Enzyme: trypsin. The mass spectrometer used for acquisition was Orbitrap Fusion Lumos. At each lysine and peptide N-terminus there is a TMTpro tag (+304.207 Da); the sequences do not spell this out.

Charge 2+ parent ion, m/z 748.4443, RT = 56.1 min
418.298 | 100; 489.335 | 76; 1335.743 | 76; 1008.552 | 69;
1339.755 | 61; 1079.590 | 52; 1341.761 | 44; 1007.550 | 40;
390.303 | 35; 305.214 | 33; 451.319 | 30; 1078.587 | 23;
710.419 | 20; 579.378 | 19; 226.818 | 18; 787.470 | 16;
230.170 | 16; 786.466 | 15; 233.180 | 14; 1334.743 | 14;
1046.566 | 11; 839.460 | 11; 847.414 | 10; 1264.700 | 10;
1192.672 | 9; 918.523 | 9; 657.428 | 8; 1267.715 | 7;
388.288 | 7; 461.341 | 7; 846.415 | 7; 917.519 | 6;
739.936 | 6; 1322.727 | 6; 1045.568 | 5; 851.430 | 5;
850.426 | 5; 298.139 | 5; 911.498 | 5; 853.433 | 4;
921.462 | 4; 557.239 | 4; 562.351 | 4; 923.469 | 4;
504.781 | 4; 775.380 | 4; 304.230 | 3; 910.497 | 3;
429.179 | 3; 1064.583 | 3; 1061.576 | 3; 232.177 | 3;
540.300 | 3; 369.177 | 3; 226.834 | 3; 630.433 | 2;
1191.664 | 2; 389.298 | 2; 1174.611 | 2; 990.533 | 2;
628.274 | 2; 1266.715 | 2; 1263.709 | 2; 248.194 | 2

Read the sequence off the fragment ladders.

The 2+ precursor at m/z 748.4443 corresponds to a neutral mass of 1494.874 Da.

y ladder, starting at 19.018 for water plus a proton, read from the C-terminus:
y1 451.319: +432.301 = K(+304.21)
y2 579.378: +128.059 = Q
y3 710.419: +131.041 = M
y4 839.460: +129.041 = E
y5 910.497: +71.037 = A
y6 1007.550: +97.053 = P
y7 1078.587: +71.037 = A
Step from the last y ion to MH+: 417.29 = L/I with the terminal +304.21

b ladder (N-terminus first), start = proton (1.007):
b1 418.298: +417.291 = L/I with the terminal +304.21
b2 489.335: +71.037 = A
b4 657.428: +168.093 = a gap that could be A + P
b5 786.466: +129.038 = E
b7 1045.568: +259.102 = a gap that could be C + R, or M + Q
MH+ - H2O - last b ion: 432.30 = K(+304.21)

Calculated mass 1494.873 Da; matched peptide IAPAEMQK. Caveat: nothing in these steps tells L from I.

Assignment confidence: secure, 99%
What each peak is: y1 451.319, y2 579.378, y3 710.419, y4 839.460, y5 910.497, y6 1007.550, y7 1078.587, b1 418.298, b2 489.335, b4 657.428, b5 786.466, b7 1045.568, y2-17 562.351, y6-17 990.533, a1 390.303, a2 461.341, p-17^2 739.936, PAE internal 298.139, APAE internal 369.177, PAEM internal 429.179, PAEMQ internal 557.239, cleaved tag 305.214